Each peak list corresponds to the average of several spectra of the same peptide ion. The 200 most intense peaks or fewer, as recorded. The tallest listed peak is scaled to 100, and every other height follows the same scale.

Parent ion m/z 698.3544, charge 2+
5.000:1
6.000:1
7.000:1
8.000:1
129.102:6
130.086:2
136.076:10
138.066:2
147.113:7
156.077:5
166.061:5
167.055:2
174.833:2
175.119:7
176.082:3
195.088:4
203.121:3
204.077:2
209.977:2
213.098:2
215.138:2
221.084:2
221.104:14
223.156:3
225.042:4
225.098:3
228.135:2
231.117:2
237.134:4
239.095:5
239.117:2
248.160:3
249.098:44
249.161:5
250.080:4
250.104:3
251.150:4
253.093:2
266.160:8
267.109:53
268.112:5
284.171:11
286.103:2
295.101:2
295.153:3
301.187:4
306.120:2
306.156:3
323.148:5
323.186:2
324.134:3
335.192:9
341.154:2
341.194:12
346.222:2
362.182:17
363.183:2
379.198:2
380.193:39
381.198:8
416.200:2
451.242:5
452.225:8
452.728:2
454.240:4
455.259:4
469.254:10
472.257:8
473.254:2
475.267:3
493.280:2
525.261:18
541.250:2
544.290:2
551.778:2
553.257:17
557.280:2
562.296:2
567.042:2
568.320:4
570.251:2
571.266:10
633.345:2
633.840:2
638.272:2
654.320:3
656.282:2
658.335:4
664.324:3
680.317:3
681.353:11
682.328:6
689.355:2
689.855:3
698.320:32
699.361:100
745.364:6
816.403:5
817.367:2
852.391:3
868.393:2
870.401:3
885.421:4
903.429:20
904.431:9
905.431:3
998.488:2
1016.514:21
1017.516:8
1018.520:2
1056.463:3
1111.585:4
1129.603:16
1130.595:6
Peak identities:
147.113  y1
248.160  y2
335.192  y3
472.257  y4
658.335  y5
745.364  y6
816.403  y7
903.429  y8
452.225  y8++
1016.514  y9
1129.603  y10
267.109  b2
380.193  b3
493.280  b4
129.102  y1-H2O
130.086  y1-NH3
454.240  y4-H2O
885.421  y8-H2O
998.488  y9-H2O
1111.585  y10-H2O
249.098  b2-H2O
362.182  b3-H2O
475.267  b4-H2O
562.296  b5-H2O
633.345  b6-H2O
239.117  a2
689.355  precursor-H2O++
689.855  precursor-NH3++
223.156  internal HL-CO
225.098  internal HS
251.150  internal HL
250.104  b2-H2O isotope
268.112  b2 isotope
363.183  b3-H2O isotope
381.198  b3 isotope
452.728  y8++ isotope
473.254  y4 isotope
904.431  y8 isotope
905.431  y8 2nd isotope
1017.516  y9 isotope
1018.520  y9 2nd isotope
1130.595  y10 isotope
Rank 1: EHLISASWHSTK, very strong, 99%
Residues whose order the peaks leave open: E1-H2

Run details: The sample originates from Escherichia coli. The spectra were recorded with HCD fragmentation.